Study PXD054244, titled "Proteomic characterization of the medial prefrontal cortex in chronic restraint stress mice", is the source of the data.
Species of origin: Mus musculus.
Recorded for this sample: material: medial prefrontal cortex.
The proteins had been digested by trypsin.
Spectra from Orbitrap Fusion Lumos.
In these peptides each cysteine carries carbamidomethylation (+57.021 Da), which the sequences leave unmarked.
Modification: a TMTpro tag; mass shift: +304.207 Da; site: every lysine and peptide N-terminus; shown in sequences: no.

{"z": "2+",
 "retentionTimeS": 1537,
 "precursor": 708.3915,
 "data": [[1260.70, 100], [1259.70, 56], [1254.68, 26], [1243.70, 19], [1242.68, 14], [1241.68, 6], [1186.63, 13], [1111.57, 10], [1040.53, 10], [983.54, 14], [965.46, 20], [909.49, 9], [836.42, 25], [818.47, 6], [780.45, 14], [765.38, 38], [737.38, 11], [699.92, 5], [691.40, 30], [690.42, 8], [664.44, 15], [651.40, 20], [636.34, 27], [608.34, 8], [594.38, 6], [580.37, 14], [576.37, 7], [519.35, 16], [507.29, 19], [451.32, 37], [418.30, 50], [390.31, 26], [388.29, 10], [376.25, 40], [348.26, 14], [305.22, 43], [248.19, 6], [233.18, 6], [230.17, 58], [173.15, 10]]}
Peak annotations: 305.22 -> whole tag | 348.26 -> a1 | 376.25 -> b1 | 451.32 -> y1 | 507.29 -> b2 | 580.37 -> y2 | 608.34 -> a3 | 636.34 -> b3 | 651.40 -> y3 | 737.38 -> a4 | 765.38 -> b4 | 780.45 -> y4 | 836.42 -> b5 | 909.49 -> y5 | 965.46 -> b6 | 1040.53 -> y6
Top hit: AMEEAEK
Certainty: 0.99
Close rivals: -
Modified residues: only the fixed ones; Calculated monoisotopic mass: 1414.7623 Da; Precursor error: +4.3 ppm; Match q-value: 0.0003; Protein's organism: Mus musculus; Stretches of unproven order: none